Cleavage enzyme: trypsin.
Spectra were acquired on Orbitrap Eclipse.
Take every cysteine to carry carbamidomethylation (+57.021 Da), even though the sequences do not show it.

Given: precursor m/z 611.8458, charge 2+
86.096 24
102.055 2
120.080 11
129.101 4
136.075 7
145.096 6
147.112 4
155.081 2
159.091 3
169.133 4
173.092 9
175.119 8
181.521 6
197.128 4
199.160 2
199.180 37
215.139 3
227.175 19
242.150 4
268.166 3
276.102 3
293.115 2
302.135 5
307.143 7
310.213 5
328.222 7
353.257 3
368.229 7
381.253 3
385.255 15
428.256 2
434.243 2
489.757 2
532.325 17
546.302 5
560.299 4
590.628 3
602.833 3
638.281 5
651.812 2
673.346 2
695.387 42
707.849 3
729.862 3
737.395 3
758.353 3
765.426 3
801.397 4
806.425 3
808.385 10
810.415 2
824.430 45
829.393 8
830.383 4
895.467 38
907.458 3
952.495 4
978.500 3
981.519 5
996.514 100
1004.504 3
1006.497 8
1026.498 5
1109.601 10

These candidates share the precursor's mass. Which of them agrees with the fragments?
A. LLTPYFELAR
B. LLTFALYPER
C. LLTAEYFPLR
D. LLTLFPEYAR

Best fit: C

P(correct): 0.99
Marked peaks:
86.10	Imm-L/I
102.06	Imm-E
120.08	Imm-F
136.08	Imm-Y
145.10	int. TA-CO
155.08	int. TA-H2O
173.09	int. TA
175.12	y1
197.13	int. LT-H2O
199.18	a2
215.14	int. LT
227.18	b2
293.12	int. EY
302.14	int. TAE
310.21	b3-H2O
328.22	b3
368.23	y3-NH3
381.25	b4-H2O
385.26	y3
489.76	y8-H2O++
532.33	y4
546.30	y9-H2O++
695.39	y5
806.43	y6-H2O
824.43	y6
895.47	y7
978.50	y8-H2O
996.51	y8
1109.60	y9